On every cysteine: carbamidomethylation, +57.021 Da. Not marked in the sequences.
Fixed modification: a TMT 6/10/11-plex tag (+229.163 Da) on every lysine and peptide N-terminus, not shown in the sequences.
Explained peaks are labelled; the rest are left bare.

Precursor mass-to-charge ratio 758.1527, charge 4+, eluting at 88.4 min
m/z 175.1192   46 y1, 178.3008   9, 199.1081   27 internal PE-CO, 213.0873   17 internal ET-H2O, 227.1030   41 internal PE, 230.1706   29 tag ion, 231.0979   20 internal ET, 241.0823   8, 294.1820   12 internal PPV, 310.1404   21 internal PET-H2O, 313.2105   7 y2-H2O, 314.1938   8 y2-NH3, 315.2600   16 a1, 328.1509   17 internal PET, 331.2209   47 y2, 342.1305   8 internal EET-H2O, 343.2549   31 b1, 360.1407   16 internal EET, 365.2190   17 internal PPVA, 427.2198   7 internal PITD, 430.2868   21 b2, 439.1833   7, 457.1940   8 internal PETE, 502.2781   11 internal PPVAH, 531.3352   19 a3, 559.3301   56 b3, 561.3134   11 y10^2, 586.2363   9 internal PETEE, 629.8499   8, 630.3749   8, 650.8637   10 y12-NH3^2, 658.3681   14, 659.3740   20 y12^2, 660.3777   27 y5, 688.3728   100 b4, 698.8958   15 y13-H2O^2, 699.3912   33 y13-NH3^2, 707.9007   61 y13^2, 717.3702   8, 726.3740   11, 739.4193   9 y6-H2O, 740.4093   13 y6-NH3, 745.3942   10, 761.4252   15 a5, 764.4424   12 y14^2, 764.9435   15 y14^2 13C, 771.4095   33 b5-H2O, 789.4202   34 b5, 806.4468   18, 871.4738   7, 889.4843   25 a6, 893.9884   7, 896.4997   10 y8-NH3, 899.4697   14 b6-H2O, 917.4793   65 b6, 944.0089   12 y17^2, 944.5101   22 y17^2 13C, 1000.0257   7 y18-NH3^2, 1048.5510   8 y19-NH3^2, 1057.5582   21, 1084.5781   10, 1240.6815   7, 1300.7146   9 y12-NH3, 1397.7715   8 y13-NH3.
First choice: ISEETQPETEELPPVAHGVPITDRR (near certain)
PTMs: only the fixed ones
Elemental formula: C128[13C]4H214N35[15N]O45
Theoretical neutral mass: 3028.5668 Da
Mass error: +4.9 ppm
Share of listed intensity explained: 88%
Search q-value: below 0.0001
Organism: Mus musculus
Precursor neutral mass: 3028.582 Da
Order not fixed by the main ion series: P7-E8, T9-E11, P14-V15, A16-P20, I21-D23

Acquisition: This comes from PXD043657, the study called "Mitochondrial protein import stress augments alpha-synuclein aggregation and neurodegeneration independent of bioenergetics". The biological source of the sample is Mus musculus. Sample conditions: material: spinal cord, Triton X-100 insoluble fraction; extract: 0.5% Triton X-100 insoluble fraction. Proteolysis: trypsin. The measurements were made on Orbitrap Fusion Lumos.